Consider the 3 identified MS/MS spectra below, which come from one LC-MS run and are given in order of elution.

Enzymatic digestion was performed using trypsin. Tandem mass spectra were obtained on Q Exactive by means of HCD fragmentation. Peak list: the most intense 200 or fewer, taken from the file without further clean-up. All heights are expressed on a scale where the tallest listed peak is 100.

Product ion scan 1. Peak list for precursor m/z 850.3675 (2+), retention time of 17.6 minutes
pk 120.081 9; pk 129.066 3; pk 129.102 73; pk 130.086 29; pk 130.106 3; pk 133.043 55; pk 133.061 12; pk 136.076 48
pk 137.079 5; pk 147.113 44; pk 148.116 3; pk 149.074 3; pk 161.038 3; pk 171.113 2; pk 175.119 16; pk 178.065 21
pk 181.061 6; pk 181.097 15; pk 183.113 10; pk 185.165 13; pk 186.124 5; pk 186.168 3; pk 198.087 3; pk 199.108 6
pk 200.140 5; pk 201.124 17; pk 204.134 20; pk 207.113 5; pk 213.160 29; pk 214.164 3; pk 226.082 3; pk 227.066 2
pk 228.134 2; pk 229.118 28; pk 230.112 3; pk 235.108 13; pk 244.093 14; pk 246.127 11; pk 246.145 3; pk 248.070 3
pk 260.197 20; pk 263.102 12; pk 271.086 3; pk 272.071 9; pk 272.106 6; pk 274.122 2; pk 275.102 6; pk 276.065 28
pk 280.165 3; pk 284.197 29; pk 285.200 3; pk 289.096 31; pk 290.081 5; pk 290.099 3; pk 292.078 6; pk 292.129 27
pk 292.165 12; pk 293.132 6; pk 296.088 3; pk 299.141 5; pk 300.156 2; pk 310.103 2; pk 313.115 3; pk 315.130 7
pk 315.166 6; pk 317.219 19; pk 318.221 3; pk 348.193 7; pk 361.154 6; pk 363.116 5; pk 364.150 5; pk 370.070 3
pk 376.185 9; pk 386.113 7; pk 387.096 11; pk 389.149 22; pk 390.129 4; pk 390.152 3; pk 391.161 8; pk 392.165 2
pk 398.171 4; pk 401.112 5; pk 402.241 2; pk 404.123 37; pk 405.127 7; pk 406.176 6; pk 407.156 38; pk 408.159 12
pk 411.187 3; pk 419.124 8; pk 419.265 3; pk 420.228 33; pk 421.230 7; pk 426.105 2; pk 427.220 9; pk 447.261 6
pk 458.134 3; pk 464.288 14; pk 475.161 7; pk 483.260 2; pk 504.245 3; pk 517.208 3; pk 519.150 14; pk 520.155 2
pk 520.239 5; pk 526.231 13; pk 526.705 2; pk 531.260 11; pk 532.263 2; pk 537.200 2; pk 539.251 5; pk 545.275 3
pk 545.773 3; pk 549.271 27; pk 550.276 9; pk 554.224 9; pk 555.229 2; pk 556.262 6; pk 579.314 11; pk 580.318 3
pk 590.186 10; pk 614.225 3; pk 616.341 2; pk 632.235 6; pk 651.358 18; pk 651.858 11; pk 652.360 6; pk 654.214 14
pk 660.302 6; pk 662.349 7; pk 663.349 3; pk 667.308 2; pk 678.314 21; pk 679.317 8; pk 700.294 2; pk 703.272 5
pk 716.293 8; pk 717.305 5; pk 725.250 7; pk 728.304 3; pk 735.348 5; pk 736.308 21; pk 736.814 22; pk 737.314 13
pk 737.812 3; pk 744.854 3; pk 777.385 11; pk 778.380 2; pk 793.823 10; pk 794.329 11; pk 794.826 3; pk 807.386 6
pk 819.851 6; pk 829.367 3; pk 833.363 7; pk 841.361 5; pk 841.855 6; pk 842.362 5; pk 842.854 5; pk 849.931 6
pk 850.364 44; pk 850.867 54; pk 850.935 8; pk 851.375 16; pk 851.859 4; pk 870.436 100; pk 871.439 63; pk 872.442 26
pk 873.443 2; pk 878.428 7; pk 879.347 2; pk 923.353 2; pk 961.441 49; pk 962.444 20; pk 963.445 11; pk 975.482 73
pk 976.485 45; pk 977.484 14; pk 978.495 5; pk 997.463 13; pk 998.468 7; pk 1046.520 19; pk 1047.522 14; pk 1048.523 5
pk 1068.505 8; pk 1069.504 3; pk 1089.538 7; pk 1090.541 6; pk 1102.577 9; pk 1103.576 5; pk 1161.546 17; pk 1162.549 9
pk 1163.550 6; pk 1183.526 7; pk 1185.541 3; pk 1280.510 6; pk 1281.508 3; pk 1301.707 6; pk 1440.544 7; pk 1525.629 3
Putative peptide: IDC[+57.0215]QDAPTVEEC[+57.0215]IK and a sodium ion in place of a proton (+21.982 Da), position not fixed by the fragments (probable)
Fragment ions: 129.102 -> y1-H2O; 130.086 -> y1-NH3; 130.106 -> y1-H2O 13C; 133.043 -> imm. C(cam); 147.113 -> y1; 148.116 -> y1 13C; 201.124 -> a2; 229.118 -> b2; 260.197 -> y2; 361.154 -> a3; 389.149 -> b3; 390.152 -> b3 13C; 401.112 -> int EEC[+57.0215]-H2O; 404.123 -> int DC[+57.0215]Q; 405.127 -> int DC[+57.0215]Q 13C; 407.156 -> int D[+21.9819]APT; 408.159 -> int D[+21.9819]APT 13C; 419.124 -> int EEC[+57.0215]; 420.228 -> y3; 421.230 -> y3 13C; 426.105 -> int C[+57.0215]QD[+21.9819]; 427.220 -> int PTVE; 517.208 -> b4; 531.260 -> y4-H2O; 532.263 -> y4-H2O 13C; 549.271 -> y4; 550.276 -> y4 13C; 556.262 -> int PTVEE; 654.214 -> b5; 660.302 -> y5-H2O; 678.314 -> y5; 679.317 -> y5 13C; 716.293 -> int PTVEEC[+57.0215]; 725.250 -> b6; 736.308 -> y12^2; 736.814 -> y12^2 13C; 737.314 -> y12^2 13C2; 737.812 -> y12^2 13C3; 777.385 -> y6; 793.823 -> y13^2; 794.329 -> y13^2 13C; 794.826 -> y13^2 13C2; 841.361 -> parent-H2O^2; 841.855 -> parent-H2O^2 13C; 842.362 -> parent-H2O^2 13C2; 850.364 -> parent^2; 850.867 -> parent^2 13C; 851.375 -> parent^2 13C2; 878.428 -> y7; 923.353 -> b8; 975.482 -> y8; 976.485 -> y8 13C; 977.484 -> y8 13C2; 978.495 -> y8 13C3; 1046.520 -> y9; 1047.522 -> y9 13C; 1048.523 -> y9 13C2; 1183.526 -> y10; 1280.510 -> b11; 1281.508 -> b11 13C; 1440.544 -> b12

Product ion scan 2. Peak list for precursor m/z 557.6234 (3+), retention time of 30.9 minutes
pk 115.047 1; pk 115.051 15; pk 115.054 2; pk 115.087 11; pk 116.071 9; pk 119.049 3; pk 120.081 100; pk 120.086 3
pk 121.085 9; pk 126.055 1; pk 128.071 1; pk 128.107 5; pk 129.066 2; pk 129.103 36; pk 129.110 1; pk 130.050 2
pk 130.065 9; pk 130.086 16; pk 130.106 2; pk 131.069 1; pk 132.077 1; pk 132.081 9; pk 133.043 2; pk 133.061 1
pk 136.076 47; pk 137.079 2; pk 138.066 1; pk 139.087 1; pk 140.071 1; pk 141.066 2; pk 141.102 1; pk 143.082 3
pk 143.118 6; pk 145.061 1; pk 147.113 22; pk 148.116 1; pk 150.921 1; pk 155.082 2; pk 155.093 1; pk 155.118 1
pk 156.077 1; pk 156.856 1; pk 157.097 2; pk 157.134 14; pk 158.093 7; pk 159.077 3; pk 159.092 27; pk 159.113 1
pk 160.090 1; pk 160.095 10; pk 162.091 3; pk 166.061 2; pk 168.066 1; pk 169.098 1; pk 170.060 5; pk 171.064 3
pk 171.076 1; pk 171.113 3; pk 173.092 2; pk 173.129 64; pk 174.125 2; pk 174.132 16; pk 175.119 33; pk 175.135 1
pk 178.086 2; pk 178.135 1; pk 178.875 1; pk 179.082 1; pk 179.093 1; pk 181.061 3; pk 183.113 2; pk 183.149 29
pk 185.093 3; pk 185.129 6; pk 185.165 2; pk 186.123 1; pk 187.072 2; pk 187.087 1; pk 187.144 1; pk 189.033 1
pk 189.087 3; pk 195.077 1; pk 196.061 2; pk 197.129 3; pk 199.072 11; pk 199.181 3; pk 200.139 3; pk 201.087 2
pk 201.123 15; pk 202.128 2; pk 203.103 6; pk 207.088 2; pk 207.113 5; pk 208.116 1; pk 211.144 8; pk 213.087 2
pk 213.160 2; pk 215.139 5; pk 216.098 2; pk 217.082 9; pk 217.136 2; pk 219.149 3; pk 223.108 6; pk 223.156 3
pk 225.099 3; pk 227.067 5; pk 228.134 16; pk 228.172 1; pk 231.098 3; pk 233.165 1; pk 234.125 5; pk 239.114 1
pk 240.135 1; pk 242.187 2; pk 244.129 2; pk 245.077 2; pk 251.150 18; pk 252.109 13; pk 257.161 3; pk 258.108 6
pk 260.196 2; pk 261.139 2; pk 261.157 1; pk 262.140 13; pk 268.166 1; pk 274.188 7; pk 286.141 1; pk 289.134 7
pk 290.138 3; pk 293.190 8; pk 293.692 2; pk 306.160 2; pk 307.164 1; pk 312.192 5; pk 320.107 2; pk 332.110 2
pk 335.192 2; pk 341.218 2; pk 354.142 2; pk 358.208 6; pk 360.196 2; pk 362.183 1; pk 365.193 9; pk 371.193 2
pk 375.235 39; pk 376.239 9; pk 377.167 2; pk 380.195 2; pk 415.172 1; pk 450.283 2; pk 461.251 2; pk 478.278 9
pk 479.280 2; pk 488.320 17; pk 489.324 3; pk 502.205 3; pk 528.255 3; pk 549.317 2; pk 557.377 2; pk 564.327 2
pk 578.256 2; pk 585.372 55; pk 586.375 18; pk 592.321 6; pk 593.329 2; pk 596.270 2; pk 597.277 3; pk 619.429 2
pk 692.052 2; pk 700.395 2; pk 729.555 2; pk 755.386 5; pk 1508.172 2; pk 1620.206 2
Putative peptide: [+43.0058]-AILHNYSEDPITVR (probable)
Modifications: carbamylation on the N-terminus
Mass error: +3.6 ppm
Intensity explained: 32%
Residues whose order the peaks leave open: S7-E8
Fragment ions: 115.051 -> b1; 136.076 -> imm. Y; 137.079 -> imm. Y 13C; 158.093 -> y1-NH3; 175.119 -> y1; 200.139 -> a2; 228.134 -> b2; 257.161 -> y2-NH3; 274.188 -> y2; 293.190 -> y5^2; 293.692 -> y5^2 13C; 312.192 -> int PIT; 332.110 -> int SED; 341.218 -> b3; 358.208 -> y3-NH3; 365.193 -> int LHN; 375.235 -> y3; 376.239 -> y3 13C; 415.172 -> int HNY; 450.283 -> a4; 478.278 -> b4; 479.280 -> b4 13C; 488.320 -> y4; 489.324 -> y4 13C; 502.205 -> int HNYS; 528.255 -> int LHNY; 564.327 -> a5; 585.372 -> y5; 586.375 -> y5 13C; 592.321 -> b5; 593.329 -> b5 13C; 700.395 -> y6; 755.386 -> b6

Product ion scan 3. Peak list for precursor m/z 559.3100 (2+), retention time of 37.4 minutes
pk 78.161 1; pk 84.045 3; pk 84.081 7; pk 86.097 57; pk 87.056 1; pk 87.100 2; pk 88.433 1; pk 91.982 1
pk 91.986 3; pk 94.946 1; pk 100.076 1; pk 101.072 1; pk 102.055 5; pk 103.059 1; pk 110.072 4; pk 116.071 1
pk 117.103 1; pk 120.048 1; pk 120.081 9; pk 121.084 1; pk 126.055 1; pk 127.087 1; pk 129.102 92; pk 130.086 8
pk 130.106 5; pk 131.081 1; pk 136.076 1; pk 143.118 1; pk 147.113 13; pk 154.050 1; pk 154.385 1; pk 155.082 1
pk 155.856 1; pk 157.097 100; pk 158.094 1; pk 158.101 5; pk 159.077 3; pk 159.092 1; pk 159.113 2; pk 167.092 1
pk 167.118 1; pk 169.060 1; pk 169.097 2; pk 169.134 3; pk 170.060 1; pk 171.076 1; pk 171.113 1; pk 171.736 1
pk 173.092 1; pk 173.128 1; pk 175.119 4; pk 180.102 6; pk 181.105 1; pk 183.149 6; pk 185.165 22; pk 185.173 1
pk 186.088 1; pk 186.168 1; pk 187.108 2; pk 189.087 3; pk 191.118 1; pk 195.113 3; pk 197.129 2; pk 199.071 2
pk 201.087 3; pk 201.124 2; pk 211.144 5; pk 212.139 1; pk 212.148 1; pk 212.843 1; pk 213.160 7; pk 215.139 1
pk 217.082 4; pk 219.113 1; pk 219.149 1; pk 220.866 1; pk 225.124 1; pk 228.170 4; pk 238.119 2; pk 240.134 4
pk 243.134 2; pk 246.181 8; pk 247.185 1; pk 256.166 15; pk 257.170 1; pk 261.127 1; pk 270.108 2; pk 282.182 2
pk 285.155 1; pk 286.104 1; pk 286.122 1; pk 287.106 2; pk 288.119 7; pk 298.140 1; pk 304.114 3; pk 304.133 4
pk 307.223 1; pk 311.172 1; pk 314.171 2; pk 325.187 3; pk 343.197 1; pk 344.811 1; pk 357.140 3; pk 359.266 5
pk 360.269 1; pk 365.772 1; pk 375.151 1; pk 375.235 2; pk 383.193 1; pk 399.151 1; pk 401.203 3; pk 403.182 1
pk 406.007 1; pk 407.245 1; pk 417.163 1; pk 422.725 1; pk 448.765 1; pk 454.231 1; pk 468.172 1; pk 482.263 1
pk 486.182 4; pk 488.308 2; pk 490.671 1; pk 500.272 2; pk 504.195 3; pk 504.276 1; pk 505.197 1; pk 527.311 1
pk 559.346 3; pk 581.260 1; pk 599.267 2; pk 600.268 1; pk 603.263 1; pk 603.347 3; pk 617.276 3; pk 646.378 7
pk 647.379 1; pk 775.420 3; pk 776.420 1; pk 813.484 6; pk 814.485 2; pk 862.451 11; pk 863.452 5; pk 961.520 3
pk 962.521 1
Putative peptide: [+43.0058]-LVSESAELVK (probable)
Modifications: carbamylation on the N-terminus
Mass error: +2.5 ppm
Intensity explained: 78%
Residues whose order the peaks leave open: S5-A6
Fragment ions: 84.045 -> imm. E-H2O; 84.081 -> imm. K-NH3; 86.097 -> imm. L/I; 87.100 -> imm. L/I 13C; 102.055 -> imm. E; 103.059 -> imm. E 13C; 129.102 -> a1; 130.086 -> y1-NH3; 130.106 -> a1 13C; 131.081 -> int SA-CO; 147.113 -> y1; 157.097 -> b1; 158.101 -> b1 13C; 159.077 -> int SA; 159.113 -> int VS-CO; 169.097 -> int VS-H2O; 173.092 -> int AE-CO; 185.165 -> int LV-CO; 186.168 -> int LV-CO 13C; 187.108 -> int VS; 189.087 -> int SE-CO; 199.071 -> int SE-H2O; 201.087 -> int AE; 213.160 -> int LV; 215.139 -> int EL-CO; 217.082 -> int SE; 225.124 -> int EL-H2O; 228.170 -> a2; 243.134 -> int EL; 246.181 -> y2; 247.185 -> y2 13C; 256.166 -> b2; 257.170 -> b2 13C; 270.108 -> int ESA-H2O; 286.104 -> int SES-H2O; 288.119 -> int ESA; 304.114 -> int SES; 314.171 -> int AEL; 325.187 -> b3-H2O; 343.197 -> b3; 359.266 -> y3; 360.269 -> y3 13C; 375.151 -> int SESA; 401.203 -> int SAEL; 403.182 -> int VSES; 417.163 -> int ESAE; 422.725 -> y8-H2O^2; 454.231 -> b4-H2O; 488.308 -> y4; 646.378 -> y6; 647.379 -> y6 13C; 775.420 -> y7; 776.420 -> y7 13C; 862.451 -> y8; 863.452 -> y8 13C; 961.520 -> y9; 962.521 -> y9 13C